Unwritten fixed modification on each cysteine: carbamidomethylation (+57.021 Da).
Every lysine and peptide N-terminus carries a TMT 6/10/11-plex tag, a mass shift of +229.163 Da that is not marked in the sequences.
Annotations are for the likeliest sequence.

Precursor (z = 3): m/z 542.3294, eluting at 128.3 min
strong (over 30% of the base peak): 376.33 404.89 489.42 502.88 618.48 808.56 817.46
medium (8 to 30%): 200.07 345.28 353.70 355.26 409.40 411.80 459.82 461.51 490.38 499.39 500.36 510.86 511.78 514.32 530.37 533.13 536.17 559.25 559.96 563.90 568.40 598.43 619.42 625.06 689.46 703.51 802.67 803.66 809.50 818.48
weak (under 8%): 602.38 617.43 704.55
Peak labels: y7++ 404.89 | y4 499.39 | y4 iso1 500.36 | b7++ 514.32 | b8++ 563.90 | y10++ 568.40 | y5 598.43 | b3 618.48 | b3 iso1 619.42 | y11++ 625.06 | b4 689.46 | y7 808.56 | y7 iso1 809.50 | b5 817.46 | b5 iso1 818.48
Peptide call: FLQAQPIVPVQR
Confidence: 99%
Modified residues: only the fixed ones | Intensity explained: 49% | Backbone bonds with an ion: 7 of 11 | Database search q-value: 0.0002 | Protein match: Circadian clock protein PASD1 (PASD1, Q8IV76) | Protein positions: 604-615 | Organism: Homo sapiens | Order not fixed by the main ion series: P6-I7, P9-R12

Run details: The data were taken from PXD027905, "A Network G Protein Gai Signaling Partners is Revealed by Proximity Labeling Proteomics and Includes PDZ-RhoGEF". Organism: Homo sapiens. Enzyme: trypsin. Instrument: Orbitrap Fusion; fragmentation: CID. Fragment masses are of low resolution, good to about 0.5 m/z.